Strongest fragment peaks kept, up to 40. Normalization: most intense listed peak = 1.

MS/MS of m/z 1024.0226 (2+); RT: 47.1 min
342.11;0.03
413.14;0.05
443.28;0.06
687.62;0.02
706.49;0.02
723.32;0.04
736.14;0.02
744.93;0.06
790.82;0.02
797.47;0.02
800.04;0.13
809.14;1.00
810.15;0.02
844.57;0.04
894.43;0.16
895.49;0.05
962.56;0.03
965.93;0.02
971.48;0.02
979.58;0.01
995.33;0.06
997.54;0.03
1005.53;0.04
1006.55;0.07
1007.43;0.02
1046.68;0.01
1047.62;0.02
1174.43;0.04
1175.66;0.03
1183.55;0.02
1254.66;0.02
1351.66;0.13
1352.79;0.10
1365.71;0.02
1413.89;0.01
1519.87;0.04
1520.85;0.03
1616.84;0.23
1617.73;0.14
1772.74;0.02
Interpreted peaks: 443.28: y5, 797.47: y8, 894.43: y9, 1351.66: y14, 1519.87: y16, 1616.84: y17, 809.14: y17^2+, 844.57: y18^2+, 1772.74: b18, 800.04: y17-18^2+, 342.11: b3-18, 413.14: b4-18, 895.49: y9 iso1, 1352.79: y14 iso1, 1520.85: y16 iso1, 1617.73: y17 iso1
Interpretation: (+42.01)-SETAPPAPATSTPPEKPAAGK (99%)
Mods: acetylation on the N-terminus
Formula: C89H143N23O32
Share of listed intensity explained: 78%
Protein match: H1.1 linker histone, cluster member (H1-1, A0A8I3Q6R5)
Organism: Canis lupus
Residues whose order the peaks leave open: S1-T3, P6-A7, P8-T12, P14-K16, P17-A18, A19-K21

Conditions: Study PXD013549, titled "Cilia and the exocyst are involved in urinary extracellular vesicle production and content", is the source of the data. The sample originates from Canis lupus familiaris. Conditions of this sample: strain: MDCK; material: extracellular vesicles from conditioned medium; medium: MEM with 5% exosome-depleted FBS; extract: ultracentrifugation pellet, tryptic digest. Proteins were proteolysed with trypsin. The mass spectrometer was LTQ Orbitrap Elite. MS2 resolution: low (0.5 m/z tolerance).